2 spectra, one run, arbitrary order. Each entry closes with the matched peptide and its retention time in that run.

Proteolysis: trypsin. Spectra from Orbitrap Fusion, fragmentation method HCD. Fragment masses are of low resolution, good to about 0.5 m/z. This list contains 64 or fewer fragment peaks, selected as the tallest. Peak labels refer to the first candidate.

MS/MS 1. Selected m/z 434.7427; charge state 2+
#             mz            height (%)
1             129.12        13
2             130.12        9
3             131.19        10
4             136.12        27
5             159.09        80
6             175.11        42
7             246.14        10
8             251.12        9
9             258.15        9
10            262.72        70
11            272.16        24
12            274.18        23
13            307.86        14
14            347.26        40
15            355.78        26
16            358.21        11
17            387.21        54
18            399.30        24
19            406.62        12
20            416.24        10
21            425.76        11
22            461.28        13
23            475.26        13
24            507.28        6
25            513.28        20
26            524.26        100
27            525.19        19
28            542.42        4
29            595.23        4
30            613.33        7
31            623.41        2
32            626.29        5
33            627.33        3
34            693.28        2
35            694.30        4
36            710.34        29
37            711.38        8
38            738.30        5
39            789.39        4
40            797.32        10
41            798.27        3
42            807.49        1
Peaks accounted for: 175.11 = y1 +R; 274.18 = y2 +V; 387.21 = y3 +L; 524.26 = y4 +H; 262.72 = y4^2; 710.34 = y5 +W; 355.78 = y5^2; 797.32 = y6 +S; 399.30 = y6^2; 595.23 = b5; 694.30 = b6 +V; 507.28 = y4-NH3; 693.28 = y5-NH3; 425.76 = prec-H2O^2; 525.19 = y4 M+1; 711.38 = y5 M+1; 798.27 = y6 M+1
Rank 1: ASWHLVR [firm, 99%]
tR = 21.7 min

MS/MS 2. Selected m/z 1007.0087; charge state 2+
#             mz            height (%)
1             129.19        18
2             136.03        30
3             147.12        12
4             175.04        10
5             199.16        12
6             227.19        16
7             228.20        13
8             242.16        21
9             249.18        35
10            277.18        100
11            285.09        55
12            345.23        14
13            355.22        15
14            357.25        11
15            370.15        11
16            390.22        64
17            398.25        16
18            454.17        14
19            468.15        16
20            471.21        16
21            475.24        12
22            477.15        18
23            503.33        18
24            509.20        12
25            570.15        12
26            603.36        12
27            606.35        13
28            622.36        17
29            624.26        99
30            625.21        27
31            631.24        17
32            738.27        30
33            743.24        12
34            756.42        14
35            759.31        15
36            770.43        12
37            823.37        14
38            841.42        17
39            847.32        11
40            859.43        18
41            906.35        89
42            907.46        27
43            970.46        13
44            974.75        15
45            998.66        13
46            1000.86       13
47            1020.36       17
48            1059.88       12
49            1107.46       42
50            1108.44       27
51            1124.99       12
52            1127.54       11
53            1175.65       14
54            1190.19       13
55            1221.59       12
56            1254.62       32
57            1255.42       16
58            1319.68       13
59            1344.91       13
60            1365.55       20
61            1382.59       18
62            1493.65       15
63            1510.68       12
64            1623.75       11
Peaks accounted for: 285.09 = y2 +HE; 398.25 = y3 +I; 624.26 = y5 +PE; 738.27 = y6 +N; 906.35 = y8 +PA; 1020.36 = y9 +N; 1107.46 = y10 +S; 1254.62 = y11 +F; 1382.59 = y12 +Q; 1510.68 = y13 +Q; 1623.75 = y14 +L; 277.18 = b2 +YL; 390.22 = b3 +L; 503.33 = b4 +L; 631.24 = b5 +Q; 759.31 = b6 +Q; 509.20 = y4-H2O; 1365.55 = y12-NH3; 1493.65 = y13-NH3; 249.18 = a2; 475.24 = a4; 603.36 = a5; 625.21 = y5 M+1; 907.46 = y8 M+1; 1108.44 = y10 M+1
Rank 1: YLLLQQFSNPANPEIHE [firm, 99%]
tR = 78.5 min